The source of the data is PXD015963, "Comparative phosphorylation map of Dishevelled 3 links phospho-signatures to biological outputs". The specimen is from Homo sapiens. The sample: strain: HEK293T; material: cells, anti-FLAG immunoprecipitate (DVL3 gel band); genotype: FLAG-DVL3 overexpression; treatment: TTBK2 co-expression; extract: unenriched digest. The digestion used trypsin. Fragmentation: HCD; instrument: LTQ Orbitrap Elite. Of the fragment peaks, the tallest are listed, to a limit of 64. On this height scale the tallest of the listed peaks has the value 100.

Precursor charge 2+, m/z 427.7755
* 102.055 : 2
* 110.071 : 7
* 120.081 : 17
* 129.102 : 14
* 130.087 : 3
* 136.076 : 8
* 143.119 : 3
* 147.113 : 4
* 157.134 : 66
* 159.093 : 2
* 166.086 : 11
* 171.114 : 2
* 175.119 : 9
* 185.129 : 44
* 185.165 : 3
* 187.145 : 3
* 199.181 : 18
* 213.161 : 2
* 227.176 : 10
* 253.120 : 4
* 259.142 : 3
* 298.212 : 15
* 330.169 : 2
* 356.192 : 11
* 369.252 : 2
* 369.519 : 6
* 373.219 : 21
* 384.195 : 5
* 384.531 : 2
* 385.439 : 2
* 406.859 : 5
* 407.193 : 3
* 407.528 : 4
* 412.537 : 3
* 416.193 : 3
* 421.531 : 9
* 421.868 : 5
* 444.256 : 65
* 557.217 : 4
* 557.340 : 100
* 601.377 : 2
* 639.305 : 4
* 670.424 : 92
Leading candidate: AIILAPTR
Confidence: 0.98
Chemical formula: C39H71N11O10
Precursor error: -2.4 ppm
Explained intensity: 75%
Bond coverage: 5 of 7
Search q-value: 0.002
Measured neutral mass: 853.536 Da
Termini: one end was not made by the enzyme
Peak annotations: y5 = 557.340, y6 = 670.424, a2 = 157.134, y4 = 444.256, b2 = 185.129, y3 = 373.219, int(II-28) = 199.181, b3 = 298.212, y3-17 = 356.192, int(II) = 227.176, y1 = 175.119, y2-17 = 259.142